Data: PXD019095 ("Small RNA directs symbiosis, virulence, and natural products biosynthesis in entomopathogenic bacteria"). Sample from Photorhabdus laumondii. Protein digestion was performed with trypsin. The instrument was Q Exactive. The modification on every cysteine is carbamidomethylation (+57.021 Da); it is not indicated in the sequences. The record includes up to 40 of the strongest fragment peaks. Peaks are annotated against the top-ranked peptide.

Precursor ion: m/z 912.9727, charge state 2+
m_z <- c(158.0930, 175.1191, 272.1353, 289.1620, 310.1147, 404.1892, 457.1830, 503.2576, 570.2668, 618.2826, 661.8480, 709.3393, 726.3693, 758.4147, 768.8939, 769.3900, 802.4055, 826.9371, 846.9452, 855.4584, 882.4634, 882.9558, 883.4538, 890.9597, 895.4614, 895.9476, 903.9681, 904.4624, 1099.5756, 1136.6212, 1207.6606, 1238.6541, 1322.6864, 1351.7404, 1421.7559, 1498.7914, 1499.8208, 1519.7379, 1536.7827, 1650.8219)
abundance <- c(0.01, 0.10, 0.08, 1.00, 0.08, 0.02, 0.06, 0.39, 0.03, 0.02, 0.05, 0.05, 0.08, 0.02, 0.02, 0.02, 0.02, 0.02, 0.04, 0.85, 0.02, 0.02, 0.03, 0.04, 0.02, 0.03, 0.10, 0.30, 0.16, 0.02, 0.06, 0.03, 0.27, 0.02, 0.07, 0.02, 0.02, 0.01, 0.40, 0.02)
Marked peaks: 175.12 y1; 289.16 y2; 404.19 y3; 503.26 y4; 618.28 y5; 802.41 y7; 1099.58 y10; 758.41 y13^2+; 855.46 y15^2+; 310.11 b3; 457.18 b4; 570.27 b5; 726.37 b6; 1136.62 b10; 1207.66 b11; 1322.69 b12; 661.85 b12^2+; 1421.76 b13; 1536.78 b14; 768.89 b14^2+; 1650.82 b15; 158.09 y1-17; 272.14 y2-17; 1238.65 y11-17; 1351.74 y12-17; 1498.79 y13-17; 846.95 y15-17^2+; 709.34 b6-17; 903.97 p-18^2+; 904.46 p-17^2+; 769.39 b14^2+ isotope
Candidate sequences: {"DGHFLRPTVLADVDNR": 0.99}
Formula: C79H125N25O25
Share of listed intensity explained: 95%
Backbone bonds with an ion: 12 of 15
Protein match: 5-carboxymethyl-2-hydroxymuconate semialdehyde dehydrogenase (hpaE, A0A6L9JJ76)
Residues: 360-375
Organism: Photorhabdus laumondii
Measured neutral mass: 1823.931 Da